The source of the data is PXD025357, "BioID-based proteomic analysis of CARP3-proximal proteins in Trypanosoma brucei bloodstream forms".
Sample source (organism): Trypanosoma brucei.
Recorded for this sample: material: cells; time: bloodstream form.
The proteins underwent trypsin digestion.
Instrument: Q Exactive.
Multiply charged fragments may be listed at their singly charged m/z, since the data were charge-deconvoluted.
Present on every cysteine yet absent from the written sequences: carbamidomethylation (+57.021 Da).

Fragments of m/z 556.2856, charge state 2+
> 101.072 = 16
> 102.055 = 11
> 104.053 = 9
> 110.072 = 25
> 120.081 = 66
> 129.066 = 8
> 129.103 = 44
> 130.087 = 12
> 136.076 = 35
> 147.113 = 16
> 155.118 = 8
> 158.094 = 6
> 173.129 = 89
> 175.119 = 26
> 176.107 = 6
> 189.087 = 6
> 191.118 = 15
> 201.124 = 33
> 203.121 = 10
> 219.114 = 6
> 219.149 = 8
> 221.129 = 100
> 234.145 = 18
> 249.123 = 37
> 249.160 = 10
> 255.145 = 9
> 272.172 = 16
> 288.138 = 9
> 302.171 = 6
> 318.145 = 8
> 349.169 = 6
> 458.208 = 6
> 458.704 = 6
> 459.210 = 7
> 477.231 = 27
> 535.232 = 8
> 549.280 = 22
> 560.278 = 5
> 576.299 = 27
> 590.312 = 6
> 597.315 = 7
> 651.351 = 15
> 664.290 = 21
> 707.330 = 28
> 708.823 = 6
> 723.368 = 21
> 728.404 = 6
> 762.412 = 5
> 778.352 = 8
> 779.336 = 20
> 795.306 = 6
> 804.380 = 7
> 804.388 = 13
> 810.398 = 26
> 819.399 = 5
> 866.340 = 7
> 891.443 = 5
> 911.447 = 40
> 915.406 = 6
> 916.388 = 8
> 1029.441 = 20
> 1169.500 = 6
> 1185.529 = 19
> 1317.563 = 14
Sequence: SLTSFVGADSK (prob. 99%)
PTMs: none
Theoretical neutral mass: 1110.5557 Da
Share of listed intensity explained: 39%
Backbone bonds with an ion: 8 of 10
Source protein: Ubiquitin fusion degradation protein 2, putative (Tb06.4M18.1010, Q584R0)
Position in protein: 805-815
Species: Trypanosoma brucei
Precursor neutral mass: 1110.557 Da
Residues the ladder does not order: S1-L2, G7-A8
Ions assigned: 147.113 (y1+), 234.145 (y2+), 349.169 (y3+), 477.231 (y5+), 576.299 (y6+), 723.368 (y7+), 810.398 (y8+), 911.447 (y9+), 201.124 (b2+), 302.171 (b3+), 129.103 (y1-H2O+), 130.087 (y1-NH3+), 173.129 (a2+), 120.081 (imm. F)